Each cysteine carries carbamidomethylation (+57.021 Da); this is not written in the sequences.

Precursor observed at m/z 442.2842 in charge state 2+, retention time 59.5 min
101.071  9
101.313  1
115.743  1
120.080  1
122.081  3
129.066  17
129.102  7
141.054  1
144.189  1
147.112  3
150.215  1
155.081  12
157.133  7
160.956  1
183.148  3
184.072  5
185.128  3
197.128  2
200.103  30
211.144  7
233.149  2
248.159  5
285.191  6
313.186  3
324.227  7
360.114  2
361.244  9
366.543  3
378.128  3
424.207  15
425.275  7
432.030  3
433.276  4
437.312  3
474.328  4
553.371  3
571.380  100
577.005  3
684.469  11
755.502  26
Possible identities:
- GAALPLLTK (high)
Modifications: none
Elemental formula: C41H74N10O11
Precursor mass error: -0.0 ppm
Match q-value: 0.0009
Measured neutral mass: 882.554 Da
Peak assignments: 147.112 (y(1)), 248.159 (y(2)), 361.244 (y(3)), 474.328 (y(4)), 571.380 (y(5)), 684.469 (y(6)), 755.502 (y(7)), 129.066 (b(2)), 200.103 (b(3)), 313.186 (b(4)), 129.102 (y(1)-H2O), 553.371 (y(5)-H2O), 101.071 (a(2)), 285.191 (a(4)), 433.276 (p-H2O^2), 157.133 (AL-CO internal), 183.148 (LP-CO internal), 185.128 (AL internal), 211.144 (LP internal), 324.227 (LPL internal), 425.275 (PLLT internal), 437.312 (LPLL internal)

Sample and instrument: Biological source: Homo sapiens. Data were acquired on peptides that had not been treated with a protease. Recorded on Orbitrap Fusion Lumos.